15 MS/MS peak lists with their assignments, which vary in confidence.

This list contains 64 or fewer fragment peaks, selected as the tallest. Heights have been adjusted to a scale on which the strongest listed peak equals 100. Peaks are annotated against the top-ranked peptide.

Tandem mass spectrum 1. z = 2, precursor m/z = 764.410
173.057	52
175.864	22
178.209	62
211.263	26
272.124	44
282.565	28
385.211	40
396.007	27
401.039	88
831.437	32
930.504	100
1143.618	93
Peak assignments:
* 831.44 = y_7
* 930.50 = y_8 +V
* 1143.62 = y_10 +NV
* 173.06 = b_1 +[Carbamyl]-E
* 272.12 = b_2 +V
* 385.21 = b_3 +I
Interpretation: [Carbamyl]-EVINVVDNIINSR
Est. probability: 40%

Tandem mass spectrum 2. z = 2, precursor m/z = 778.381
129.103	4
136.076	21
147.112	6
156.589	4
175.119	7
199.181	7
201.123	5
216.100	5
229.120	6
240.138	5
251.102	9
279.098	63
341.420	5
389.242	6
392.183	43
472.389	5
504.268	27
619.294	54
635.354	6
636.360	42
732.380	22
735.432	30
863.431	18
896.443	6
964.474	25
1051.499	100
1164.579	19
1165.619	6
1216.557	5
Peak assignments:
* 147.11 = y_1 +K
* 389.24 = y_3 +LE
* 504.27 = y_4 +D
* 619.29 = y_5 +N[Deamidated]
* 732.38 = y_6 +I
* 964.47 = y_8 +TM
* 1051.50 = y_9 +S
* 1164.58 = y_10 +L
* 279.10 = b_2 +YD
* 392.18 = b_3 +L
* 129.10 = y_1-H2O
* 251.10 = a_2
* 201.12 = internal LS
* 229.12 = internal DL
* 136.08 = Y immonium
Interpretation: YDLLSTMIN[Deamidated]DLEK
Est. probability: 99%
From protein: Protein PTCD3 homolog, mitochondrial-like (LOC113508484, A0A7E5X4M0); Taxon: Trichoplusia ni

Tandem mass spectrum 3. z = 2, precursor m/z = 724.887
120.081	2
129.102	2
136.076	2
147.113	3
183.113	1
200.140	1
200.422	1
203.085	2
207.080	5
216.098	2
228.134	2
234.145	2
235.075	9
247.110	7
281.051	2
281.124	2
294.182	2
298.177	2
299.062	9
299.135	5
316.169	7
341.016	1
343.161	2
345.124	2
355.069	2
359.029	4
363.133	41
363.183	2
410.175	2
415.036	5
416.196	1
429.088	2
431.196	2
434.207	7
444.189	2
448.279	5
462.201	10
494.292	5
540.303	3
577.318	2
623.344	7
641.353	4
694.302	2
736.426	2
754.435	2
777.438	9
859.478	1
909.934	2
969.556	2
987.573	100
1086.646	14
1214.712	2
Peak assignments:
* 147.11 = y_1 +K
* 234.15 = y_2 +S
* 448.28 = y_4 +TL
* 577.32 = y_5 +E
* 777.44 = y_7 +SL
* 987.57 = y_9 +PL
* 494.29 = y_9^2+
* 1086.65 = y_10 +V
* 1214.71 = y_11 +Q
* 235.08 = b_2 +M[Oxidation]S
* 363.13 = b_3 +Q
* 462.20 = b_4 +V
* 129.10 = y_1-H2O
* 969.56 = y_9-H2O
* 299.14 = b_3-CH4SO
* 345.12 = b_3-H2O
* 444.19 = b_4-H2O
* 207.08 = a_2
* 434.21 = a_4
* 200.14 = internal QV-CO
* 216.10 = internal SQ
* 228.13 = internal QV
* 298.18 = internal PLS
* 540.30 = internal PLSLE
* 641.35 = internal PLSLET
Interpretation: M[Oxidation]SQVPLSLETLSK
Est. probability: 99%
From protein: Bleomycin hydrolase (LOC113502864, A0A7E5WI75); Taxon: Trichoplusia ni; Specificity: one end was not made by the enzyme

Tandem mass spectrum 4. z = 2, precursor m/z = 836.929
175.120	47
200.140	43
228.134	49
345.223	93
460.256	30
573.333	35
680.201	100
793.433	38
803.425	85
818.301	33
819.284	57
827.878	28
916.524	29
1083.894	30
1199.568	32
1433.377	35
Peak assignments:
* 175.12 = y_1 +R
* 345.22 = y_3 +AV
* 460.26 = y_4 +N[Deamidated]
* 573.33 = y_5 +I
* 803.43 = y_7 +TE
* 916.52 = y_8 +I
* 228.13 = b_2 +NL
* 200.14 = a_2
Interpretation: NLANSGAEITEIN[Deamidated]AVR
Est. probability: 90%
From protein: Glycerate kinase (LOC113495301, A0A7E5VNB4); Taxon: Trichoplusia ni

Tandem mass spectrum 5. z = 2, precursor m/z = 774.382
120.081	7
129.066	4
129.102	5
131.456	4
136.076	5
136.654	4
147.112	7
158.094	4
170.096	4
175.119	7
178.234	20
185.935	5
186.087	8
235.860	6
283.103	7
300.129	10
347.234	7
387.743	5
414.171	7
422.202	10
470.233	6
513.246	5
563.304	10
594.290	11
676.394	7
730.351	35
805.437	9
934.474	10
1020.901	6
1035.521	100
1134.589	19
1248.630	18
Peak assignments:
* 147.11 = y_1 +K
* 347.23 = y_3 +SI
* 563.30 = y_5 +SE
* 676.39 = y_6 +L
* 805.44 = y_7 +E
* 934.47 = y_8 +E
* 1035.52 = y_9 +T
* 1134.59 = y_10 +V
* 1248.63 = y_11 +N
* 300.13 = b_3 +[Carbamyl]-AGQ
* 414.17 = b_4 +N
* 513.25 = b_5 +V
* 129.10 = y_1-H2O
* 283.10 = b_3-NH3
* 158.09 = internal GQ-CO
* 186.09 = internal GQ
Interpretation: [Carbamyl]-AGQNVTEELSESIK
Est. probability: 80%

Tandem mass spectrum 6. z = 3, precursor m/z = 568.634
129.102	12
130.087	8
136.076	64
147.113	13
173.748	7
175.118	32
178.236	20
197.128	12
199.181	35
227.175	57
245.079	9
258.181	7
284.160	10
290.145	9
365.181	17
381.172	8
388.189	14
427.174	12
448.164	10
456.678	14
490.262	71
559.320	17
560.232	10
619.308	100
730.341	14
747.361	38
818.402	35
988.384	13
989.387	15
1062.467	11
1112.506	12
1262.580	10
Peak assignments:
* 175.12 = y_1 +R
* 290.15 = y_2 +D
* 490.26 = y_4 +SL
* 619.31 = y_5 +E
* 747.36 = y_6 +Q
* 818.40 = y_7 +A
* 1062.47 = y_9 +DE
* 1262.58 = y_11 +SL
* 227.18 = b_2 +LL
* 730.34 = y_6-NH3
* 365.18 = y_6-H2O^2+
* 199.18 = a_2
* 245.08 = internal DE
Interpretation: LLLTSLDEAQESLDR as its M+1 isotope
Est. probability: 99%
From protein: LOW QUALITY PROTEIN: nuclear pore complex protein Nup205 (LOC113493667, A0A7E5VGK5); Taxon: Trichoplusia ni

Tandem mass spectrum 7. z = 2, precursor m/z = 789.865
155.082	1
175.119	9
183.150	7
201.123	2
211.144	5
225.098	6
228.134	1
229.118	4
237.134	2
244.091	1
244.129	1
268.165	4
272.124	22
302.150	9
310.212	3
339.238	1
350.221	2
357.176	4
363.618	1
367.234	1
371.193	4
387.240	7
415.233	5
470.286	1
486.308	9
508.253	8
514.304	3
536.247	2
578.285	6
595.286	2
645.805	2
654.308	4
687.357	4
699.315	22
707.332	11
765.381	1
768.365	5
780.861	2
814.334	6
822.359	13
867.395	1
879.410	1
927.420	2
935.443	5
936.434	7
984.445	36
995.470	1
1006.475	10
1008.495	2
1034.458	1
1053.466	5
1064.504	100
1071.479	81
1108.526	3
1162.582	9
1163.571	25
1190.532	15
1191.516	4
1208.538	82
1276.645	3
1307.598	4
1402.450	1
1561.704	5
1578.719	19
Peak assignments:
* 175.12 = y_1 +R
* 536.25 = y_4 +TME
* 699.32 = y_5 +Y
* 814.33 = y_6 +D
* 927.42 = y_7 +L
* 984.45 = y_8 +G
* 1071.48 = y_9 +S
* 1208.54 = y_10 +H
* 1307.60 = y_11 +V
* 654.31 = y_11^2+
* 272.12 = b_2 +[Carbamyl]-DI
* 371.19 = b_3 +V
* 508.25 = b_4 +H
* 595.29 = b_5 +S
* 765.38 = b_7 +GL
* 1053.47 = y_9-H2O
* 1190.53 = y_10-H2O
* 1191.52 = y_10-NH3
* 244.13 = a_2
* 780.86 = parent-H2O^2+
* 1578.72 = parent
* 201.12 = internal LD-CO
* 225.10 = internal HS
* 229.12 = internal LD
* 237.13 = internal VH
* 350.22 = internal IVH
Interpretation: [Carbamyl]-DIVHSGLDYTMER
Est. probability: 70%

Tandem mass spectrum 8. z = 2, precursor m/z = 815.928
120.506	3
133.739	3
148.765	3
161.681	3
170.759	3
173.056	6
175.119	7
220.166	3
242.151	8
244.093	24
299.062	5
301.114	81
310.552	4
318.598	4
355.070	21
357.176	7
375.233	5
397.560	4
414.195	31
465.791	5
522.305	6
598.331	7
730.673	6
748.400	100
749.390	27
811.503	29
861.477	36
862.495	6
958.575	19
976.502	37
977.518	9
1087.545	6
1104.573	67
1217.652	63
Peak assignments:
* 175.12 = y_1 +R
* 375.23 = y_3 +SL
* 522.31 = y_4 +F
* 748.40 = y_6 +PE
* 861.48 = y_7 +I
* 976.50 = y_8 +D
* 1104.57 = y_9 +Q
* 1217.65 = y_10 +L
* 173.06 = b_1 +[Carbamyl]-E
* 244.09 = b_2 +A
* 301.11 = b_3 +G
* 414.20 = b_4 +L
* 1087.55 = y_9-NH3
* 242.15 = internal LQ
* 357.18 = internal LQD
Interpretation: [Carbamyl]-EAGLLQDIPEFSLR
Est. probability: 90%
From protein: Heat shock 70 kDa protein 14 (LOC113505648, A0A7E5WVR9); Taxon: Trichoplusia ni

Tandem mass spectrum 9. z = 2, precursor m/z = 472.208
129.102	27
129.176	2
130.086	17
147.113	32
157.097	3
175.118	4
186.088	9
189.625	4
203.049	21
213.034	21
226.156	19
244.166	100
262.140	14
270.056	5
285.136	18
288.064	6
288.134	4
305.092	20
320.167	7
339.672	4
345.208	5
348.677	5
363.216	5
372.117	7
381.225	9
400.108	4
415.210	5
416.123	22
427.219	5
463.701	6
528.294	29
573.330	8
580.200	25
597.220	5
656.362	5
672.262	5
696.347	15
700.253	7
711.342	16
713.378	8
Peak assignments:
* 147.11 = y_1 +K
* 244.17 = y_2 +P
* 381.23 = y_3 +H
* 528.29 = y_4 +F
* 656.36 = y_5 +Q
* 713.38 = y_6 +G
* 288.06 = b_3 +C[Pyro-carbamidomethyl]SG
* 416.12 = b_4 +Q
* 700.25 = b_6 +FH
* 129.10 = y_1-H2O
* 130.09 = y_1-NH3
* 226.16 = y_2-H2O
* 363.22 = y_3-H2O
* 320.17 = y_5-NH3^2+
* 696.35 = y_6-NH3
* 348.68 = y_6-NH3^2+
* 213.03 = b_2-H2O
* 270.06 = b_3-H2O
* 203.05 = a_2
* 672.26 = a_6
* 463.70 = parent-NH3^2+
* 186.09 = internal GQ
* 285.14 = internal FH
Interpretation: C[Pyro-carbamidomethyl]SGQFHPK
Est. probability: 75%

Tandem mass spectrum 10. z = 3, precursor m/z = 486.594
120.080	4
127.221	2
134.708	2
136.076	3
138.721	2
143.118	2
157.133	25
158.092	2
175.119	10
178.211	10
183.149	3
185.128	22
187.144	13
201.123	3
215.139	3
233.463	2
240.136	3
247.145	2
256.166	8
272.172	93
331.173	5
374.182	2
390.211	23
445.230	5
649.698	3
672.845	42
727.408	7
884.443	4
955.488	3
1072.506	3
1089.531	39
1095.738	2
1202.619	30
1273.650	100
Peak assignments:
* 175.12 = y_1 +R
* 390.21 = y_3 +SQ
* 331.17 = y_5^2+ +RN[Deamidated]
* 445.23 = y_7^2+ +LD
* 1089.53 = y_9 +AE
* 1202.62 = y_10 +I
* 1273.65 = y_11 +A
* 672.85 = y_12^2+ +A
* 185.13 = b_2 +LA
* 256.17 = b_3 +A
* 158.09 = y_1-NH3
* 1072.51 = y_9-NH3
* 157.13 = a_2
Interpretation: LAAIAELDRN[Deamidated]SQR
Est. probability: 98%

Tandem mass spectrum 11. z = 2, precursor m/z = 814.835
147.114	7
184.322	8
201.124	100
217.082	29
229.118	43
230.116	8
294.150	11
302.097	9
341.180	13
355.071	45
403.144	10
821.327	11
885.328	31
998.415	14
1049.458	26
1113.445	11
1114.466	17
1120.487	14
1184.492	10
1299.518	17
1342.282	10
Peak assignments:
* 147.11 = y_1 +K
* 294.15 = y_2 +M[Oxidation]
* 885.33 = y_6
* 998.42 = y_7 +L
* 1113.45 = y_8 +D
* 1184.49 = y_9 +A
* 1299.52 = y_10 +D
* 229.12 = b_2 +DL
* 1120.49 = y_9-CH4SO
* 201.12 = a_2
* 217.08 = internal TD
Interpretation: DLTDADLW[Dioxidation]DEEM[Oxidation]K
Est. probability: 85%
From protein: Ribonucleoside-diphosphate reductase (LOC113497121, A0A7E5VVK6); Taxon: Trichoplusia ni

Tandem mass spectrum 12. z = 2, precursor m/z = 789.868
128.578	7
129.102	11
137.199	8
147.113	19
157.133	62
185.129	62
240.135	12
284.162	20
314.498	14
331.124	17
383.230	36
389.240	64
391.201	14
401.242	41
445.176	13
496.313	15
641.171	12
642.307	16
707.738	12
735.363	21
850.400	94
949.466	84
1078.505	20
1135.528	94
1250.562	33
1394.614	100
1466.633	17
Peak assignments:
* 147.11 = y_1 +K
* 389.24 = y_3 +EL
* 735.36 = y_5 +W[Dioxidation]Q
* 850.40 = y_6 +D
* 949.47 = y_7 +V
* 1078.51 = y_8 +E
* 1135.53 = y_9 +G
* 1250.56 = y_10 +D
* 1394.61 = y_12 +GS
* 185.13 = b_2 +LA
* 129.10 = y_1-H2O
* 157.13 = a_2
* 331.12 = internal AGSD
Interpretation: LAGSDGEVDW[Dioxidation]QELK
Est. probability: 85%
From protein: Calpain-A-like isoform X1 (LOC113505203, A0A7E5WS40); Taxon: Trichoplusia ni

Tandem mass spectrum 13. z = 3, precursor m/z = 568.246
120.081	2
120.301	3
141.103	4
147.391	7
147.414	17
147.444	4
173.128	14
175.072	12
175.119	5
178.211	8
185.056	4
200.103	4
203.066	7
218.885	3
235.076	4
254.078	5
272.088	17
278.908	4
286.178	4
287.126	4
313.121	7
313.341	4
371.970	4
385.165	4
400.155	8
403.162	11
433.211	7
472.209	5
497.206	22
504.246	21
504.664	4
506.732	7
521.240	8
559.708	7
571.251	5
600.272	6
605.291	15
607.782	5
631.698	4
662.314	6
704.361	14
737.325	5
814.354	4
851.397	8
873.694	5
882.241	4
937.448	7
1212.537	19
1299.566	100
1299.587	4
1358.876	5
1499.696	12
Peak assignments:
* 175.12 = y_1 +R
* 472.21 = y_3 +HC[Carbamidomethyl]
* 600.27 = y_4 +Q
* 737.33 = y_5 +H
* 506.73 = y_7^2+ +QF
* 571.25 = y_8^2+ +E
* 1212.54 = y_9 +A
* 1299.57 = y_10 +S
* 1499.70 = y_12 +SI
* 203.07 = b_2 +DS
* 185.06 = b_2-H2O
* 272.09 = b_3-H2O
* 175.07 = a_2
* 120.08 = F immonium
Interpretation: DSSISAEQFHQHC[Carbamidomethyl]R as its M+1 isotope
Est. probability: 85%
From protein: RING-type E3 ubiquitin transferase (LOC113492038, A0A7E5VA05); Taxon: Trichoplusia ni

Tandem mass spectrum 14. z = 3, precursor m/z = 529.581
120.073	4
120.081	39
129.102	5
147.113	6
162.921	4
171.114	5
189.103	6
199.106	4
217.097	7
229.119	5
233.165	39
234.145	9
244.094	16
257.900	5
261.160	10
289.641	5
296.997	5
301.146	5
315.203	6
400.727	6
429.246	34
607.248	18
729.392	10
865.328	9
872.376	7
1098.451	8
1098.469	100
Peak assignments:
* 147.11 = y_1 +K
* 234.15 = y_2 +S
* 872.38 = y_8
* 1098.47 = y_10 +PE
* 607.25 = y_11^2+ +D
* 261.16 = b_2 +FL
* 129.10 = y_1-H2O
* 233.17 = a_2
* 229.12 = internal ID
* 120.08 = F immonium
Interpretation: FLIDPEAEHAN[Deamidated]DSK
Est. probability: 75%

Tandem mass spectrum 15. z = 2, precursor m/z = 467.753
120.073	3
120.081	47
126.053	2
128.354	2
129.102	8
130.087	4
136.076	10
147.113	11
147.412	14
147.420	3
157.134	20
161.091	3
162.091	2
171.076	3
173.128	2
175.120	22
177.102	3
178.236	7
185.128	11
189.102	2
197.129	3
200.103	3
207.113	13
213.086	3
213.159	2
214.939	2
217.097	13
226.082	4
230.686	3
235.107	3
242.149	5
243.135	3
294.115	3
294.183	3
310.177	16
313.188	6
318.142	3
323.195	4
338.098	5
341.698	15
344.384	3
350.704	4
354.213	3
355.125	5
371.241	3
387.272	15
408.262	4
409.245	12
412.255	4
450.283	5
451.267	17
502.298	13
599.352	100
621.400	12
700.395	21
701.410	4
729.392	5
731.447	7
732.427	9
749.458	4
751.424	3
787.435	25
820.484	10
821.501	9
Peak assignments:
* 175.12 = y_1 +R
* 387.27 = y_3 +VI
* 502.30 = y_4 +D
* 599.35 = y_5 +P
* 700.40 = y_6 +T
* 350.70 = y_6^2+
* 787.44 = y_7 +S
* 235.11 = b_2 +FS
* 341.70 = y_6-H2O^2+
* 217.10 = b_2-H2O
* 318.14 = b_3-H2O
* 207.11 = a_2
* 213.09 = internal PD
* 213.16 = internal VI
* 120.08 = F immonium
Interpretation: FSTPDVIR
Est. probability: 99%
Specificity: one end was not made by the enzyme

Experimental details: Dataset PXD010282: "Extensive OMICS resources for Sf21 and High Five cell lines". Species listed for the study: Spodoptera frugiperda and Trichoplusia ni. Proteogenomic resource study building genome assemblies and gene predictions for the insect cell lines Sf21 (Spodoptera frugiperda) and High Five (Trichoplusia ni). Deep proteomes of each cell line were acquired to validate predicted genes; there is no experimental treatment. Protease for the digest: trypsin. Note that fragments of known charge are reported as if singly charged.